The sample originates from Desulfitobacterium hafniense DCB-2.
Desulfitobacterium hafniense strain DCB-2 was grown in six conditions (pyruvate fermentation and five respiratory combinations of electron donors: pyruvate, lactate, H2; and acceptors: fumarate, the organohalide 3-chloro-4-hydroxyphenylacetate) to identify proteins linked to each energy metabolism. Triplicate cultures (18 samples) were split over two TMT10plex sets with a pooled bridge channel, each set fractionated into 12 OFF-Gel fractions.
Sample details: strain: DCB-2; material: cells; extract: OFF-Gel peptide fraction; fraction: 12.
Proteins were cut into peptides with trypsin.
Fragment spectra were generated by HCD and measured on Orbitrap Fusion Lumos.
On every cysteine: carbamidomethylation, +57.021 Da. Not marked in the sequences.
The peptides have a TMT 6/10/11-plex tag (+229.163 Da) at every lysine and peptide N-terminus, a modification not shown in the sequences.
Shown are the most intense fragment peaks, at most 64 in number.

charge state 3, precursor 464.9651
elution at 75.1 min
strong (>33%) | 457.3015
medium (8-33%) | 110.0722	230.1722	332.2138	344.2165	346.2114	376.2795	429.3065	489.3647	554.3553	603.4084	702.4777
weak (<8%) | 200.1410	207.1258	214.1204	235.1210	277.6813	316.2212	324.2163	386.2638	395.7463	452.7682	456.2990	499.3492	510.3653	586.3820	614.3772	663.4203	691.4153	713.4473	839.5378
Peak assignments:
376.2795 y1 +K
489.3647 y2 +L
603.4084 y3 +N
702.4777 y4 +V
839.5378 y5 +H
344.2165 b1 +N
457.3015 b2 +L
554.3553 b3 +P
691.4153 b4 +H
346.2114 b4(2+)
395.7463 b5(2+) +V
452.7682 b6(2+) +N
586.3820 y3-17
316.2212 a1
429.3065 a2
663.4203 a4
207.1258 internal PH-28
214.1204 internal VN
235.1210 internal PH
110.0722 immonium H
230.1722 cleaved tag
Rank 1: NLPHVNLK
Confidence: almost certain
Alternatives: nothing close
Mods: only the fixed ones; Molecular formula: C58[13C]8H111N15[15N]2O15; Cleavages seen: 7 of 7; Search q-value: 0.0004; Protein match: Pyridoxal phosphate homeostasis protein (Dhaf_4047, B8FT41); Residues: 189-196; Observed mass: 1391.873 Da